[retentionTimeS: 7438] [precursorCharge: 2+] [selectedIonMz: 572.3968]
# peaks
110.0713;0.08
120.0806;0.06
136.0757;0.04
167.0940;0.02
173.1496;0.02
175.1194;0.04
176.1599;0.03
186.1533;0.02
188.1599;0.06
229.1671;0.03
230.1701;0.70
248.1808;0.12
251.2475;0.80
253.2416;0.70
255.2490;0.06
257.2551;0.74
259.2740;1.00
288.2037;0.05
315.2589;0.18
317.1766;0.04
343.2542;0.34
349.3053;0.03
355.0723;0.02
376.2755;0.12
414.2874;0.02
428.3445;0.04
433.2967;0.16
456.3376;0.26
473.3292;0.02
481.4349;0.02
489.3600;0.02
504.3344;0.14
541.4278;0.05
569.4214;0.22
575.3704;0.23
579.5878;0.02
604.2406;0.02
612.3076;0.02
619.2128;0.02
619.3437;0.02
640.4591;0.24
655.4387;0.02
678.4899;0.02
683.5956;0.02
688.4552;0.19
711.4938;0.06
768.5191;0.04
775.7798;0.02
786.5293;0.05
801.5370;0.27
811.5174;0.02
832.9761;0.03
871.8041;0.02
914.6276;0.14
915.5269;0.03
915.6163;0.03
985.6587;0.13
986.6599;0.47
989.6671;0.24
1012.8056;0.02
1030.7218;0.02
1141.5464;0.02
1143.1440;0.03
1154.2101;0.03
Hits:
1. [TMT6plex]-IILAAGK[TMT6plex] (high, 95%)
Modifications: a TMT 6/10/11-plex tag on the N-terminus and a TMT 6/10/11-plex tag on K7; Chemical formula: C48[13C]8H100N10[15N]2O12; Monoisotopic mass: 1142.7793 Da; Mass error: -0.2 ppm; Explained intensity: 37%; Cleavages seen: 6 of 6; Observed mass: 1142.779 Da
Fragment annotation: 230.1701 is whole tag | 315.2589 is a1 | 343.2542 is b1 | 376.2755 is y1 | 428.3445 is a2 | 433.2967 is y2 | 456.3376 is b2 | 504.3344 is y3 | 541.4278 is a3 | 569.4214 is b3 | 575.3704 is y4 | 640.4591 is b4 | 688.4552 is y5 | 711.4938 is b5 | 768.5191 is b6 | 801.5370 is y6

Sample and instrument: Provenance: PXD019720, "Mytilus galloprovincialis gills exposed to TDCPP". This one is from Mytilus galloprovincialis. Proteolytic enzyme: trypsin. Measured on LTQ Orbitrap Elite.